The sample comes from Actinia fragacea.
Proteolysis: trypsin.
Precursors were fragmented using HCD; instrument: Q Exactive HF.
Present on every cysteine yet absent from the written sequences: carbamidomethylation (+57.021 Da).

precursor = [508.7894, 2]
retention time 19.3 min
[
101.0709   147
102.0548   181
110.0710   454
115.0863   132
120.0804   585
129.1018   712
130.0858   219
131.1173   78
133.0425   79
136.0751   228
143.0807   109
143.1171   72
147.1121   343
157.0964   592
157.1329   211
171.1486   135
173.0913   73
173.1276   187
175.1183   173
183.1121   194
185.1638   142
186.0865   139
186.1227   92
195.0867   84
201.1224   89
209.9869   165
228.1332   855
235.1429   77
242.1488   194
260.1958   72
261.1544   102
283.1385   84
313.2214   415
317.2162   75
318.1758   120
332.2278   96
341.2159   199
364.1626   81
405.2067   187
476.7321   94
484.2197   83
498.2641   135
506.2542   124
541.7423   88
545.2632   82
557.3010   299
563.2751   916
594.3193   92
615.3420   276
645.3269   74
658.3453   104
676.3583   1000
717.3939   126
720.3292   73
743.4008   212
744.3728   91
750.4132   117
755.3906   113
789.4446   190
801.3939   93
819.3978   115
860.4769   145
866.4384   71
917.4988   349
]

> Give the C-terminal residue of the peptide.
K, lysine.

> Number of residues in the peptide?
11 residues.

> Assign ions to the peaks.
129.10  a2
130.09  y1-NH3
147.11  y1
157.10  b2
228.13  b3
242.15  internal GAI
261.15  y2
313.22  a4
318.18  y3
341.22  b4
405.21  y4
506.25  y5
545.26  y6-H2O
563.28  y6
658.35  y7-H2O
676.36  y7
789.44  y8
860.48  y9
917.50  y10

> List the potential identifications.
VGAIIGTSGNK [0.99]

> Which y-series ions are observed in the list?
y1, y2, y3, y4, y5, y6, y7, y8, y9 and y10.

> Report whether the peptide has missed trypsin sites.
Missed cleavages: none.

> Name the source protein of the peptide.
Insulin-like growth factor 2 mRNA-binding protein 2 isoform X1 (LOC116301827, A0A6P8IJ46, Actinia tenebrosa), residues 87 to 97.